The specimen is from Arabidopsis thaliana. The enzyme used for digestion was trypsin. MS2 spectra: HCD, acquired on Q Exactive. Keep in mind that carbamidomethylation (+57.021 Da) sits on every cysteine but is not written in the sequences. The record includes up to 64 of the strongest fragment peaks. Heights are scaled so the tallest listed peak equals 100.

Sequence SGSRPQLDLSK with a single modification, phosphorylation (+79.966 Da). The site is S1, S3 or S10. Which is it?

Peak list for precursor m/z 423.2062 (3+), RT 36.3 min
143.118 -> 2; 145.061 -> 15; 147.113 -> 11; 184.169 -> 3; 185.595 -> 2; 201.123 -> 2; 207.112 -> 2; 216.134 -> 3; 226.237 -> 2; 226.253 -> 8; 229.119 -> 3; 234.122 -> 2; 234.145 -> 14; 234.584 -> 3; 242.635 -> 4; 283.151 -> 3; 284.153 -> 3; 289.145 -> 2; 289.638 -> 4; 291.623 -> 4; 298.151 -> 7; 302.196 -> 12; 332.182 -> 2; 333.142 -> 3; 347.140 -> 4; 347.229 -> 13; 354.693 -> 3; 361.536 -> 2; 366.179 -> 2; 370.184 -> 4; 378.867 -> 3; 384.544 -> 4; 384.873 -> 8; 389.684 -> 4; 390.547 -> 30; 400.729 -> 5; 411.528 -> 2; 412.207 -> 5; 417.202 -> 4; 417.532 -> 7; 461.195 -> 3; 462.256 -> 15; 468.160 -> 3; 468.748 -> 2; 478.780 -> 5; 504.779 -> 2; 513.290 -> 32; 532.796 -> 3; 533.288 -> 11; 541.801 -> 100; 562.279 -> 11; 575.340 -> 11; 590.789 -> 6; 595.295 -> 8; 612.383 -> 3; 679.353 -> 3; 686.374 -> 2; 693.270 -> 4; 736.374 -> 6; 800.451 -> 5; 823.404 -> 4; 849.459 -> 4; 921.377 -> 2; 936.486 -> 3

Assigned site S3: SGS[Phospho]RPQLDLSK. What is seen for b2 at 145.061, y9(2+) at 562.279 and y10(2+) at 590.789 fits S3 and does not fit S1. Looking at y2 at 234.145, y3 at 347.229 and y4 at 462.256, the match is with S3, not with S10.

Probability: 0.99
Fragment annotation: {"y1": 147.113, "y2": 234.145, "y3": 347.229, "y4": 462.256, "y5": 575.340, "y7": 800.451, "y7(2+)": 400.729, "y8(2+)": 478.780, "y9(2+)": 562.279, "y10(2+)": 590.789, "b2": 145.061, "b4": 468.160, "b4(2+)": 234.584, "b6": 693.270, "b6(2+)": 347.140, "b8": 921.377, "b8(2+)": 461.195, "y2-H2O": 216.134, "y6-NH3": 686.374, "y9-H3PO4(2+)": 513.290, "y10-H3PO4(2+)": 541.801, "b4-H3PO4": 370.184, "b4-H3PO4(2+)": 185.595, "b5-H3PO4(2+)": 234.122, "b6-H3PO4": 595.295, "b6-H3PO4(2+)": 298.151, "b7-H3PO4(2+)": 354.693, "b8-H3PO4": 823.404, "b8-H3PO4(2+)": 412.207, "b9-H3PO4": 936.486, "b9-H3PO4(2+)": 468.748, "precursor-H3PO4(3+)": 390.547, "precursor-H2O(3+)": 417.202, "precursor-NH3(3+)": 417.532, "internal LS": 201.123, "internal LD": 229.119}